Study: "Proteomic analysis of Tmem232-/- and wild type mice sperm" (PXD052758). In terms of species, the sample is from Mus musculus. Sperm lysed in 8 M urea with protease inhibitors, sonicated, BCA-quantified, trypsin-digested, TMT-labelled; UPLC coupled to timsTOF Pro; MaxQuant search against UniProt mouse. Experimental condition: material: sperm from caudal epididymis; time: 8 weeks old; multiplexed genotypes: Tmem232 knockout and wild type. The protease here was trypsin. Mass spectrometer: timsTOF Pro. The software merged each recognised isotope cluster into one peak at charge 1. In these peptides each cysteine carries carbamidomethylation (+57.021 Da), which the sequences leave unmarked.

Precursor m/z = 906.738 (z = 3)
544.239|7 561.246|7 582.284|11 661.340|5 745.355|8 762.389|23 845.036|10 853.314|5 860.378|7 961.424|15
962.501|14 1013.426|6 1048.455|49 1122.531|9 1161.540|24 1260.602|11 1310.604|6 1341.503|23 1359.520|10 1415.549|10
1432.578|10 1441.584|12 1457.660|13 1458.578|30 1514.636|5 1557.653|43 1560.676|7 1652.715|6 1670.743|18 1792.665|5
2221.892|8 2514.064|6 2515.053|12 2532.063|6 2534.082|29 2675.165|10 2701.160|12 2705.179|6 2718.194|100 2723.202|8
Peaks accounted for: 582.28 -> y5; 745.36 -> y6 +Y; 860.38 -> y7 +D; 961.42 -> y8 +T; 1048.46 -> y9 +S; 1161.54 -> y10 +L; 1260.60 -> y11 +V; 2221.89 -> y20; 845.04 -> y23+++ +PTL; 1359.52 -> b13; 1458.58 -> b14 +V; 1557.65 -> b15 +V; 1670.74 -> b16 +L; 2515.05 -> y23-H2O; 1341.50 -> b13-H2O; 1441.58 -> b14-NH3; 1652.72 -> b16-H2O; 2718.19 -> precursor
Best candidate: GKPTLESSSDAM[+15.9949]TVVLSTDYANSYK with a calcium ion in place of two protons (+37.947 Da) (unlocalised) (unlikely, 30%) / GKP[+15.9949]TLESSSDAMTVVLSTDYANSYK plus a calcium ion in place of two protons (+37.947 Da), site not determined (unlikely, 10%)
Too few site-determining ions to place the modification firmly.
Neutral mass: 2717.192 Da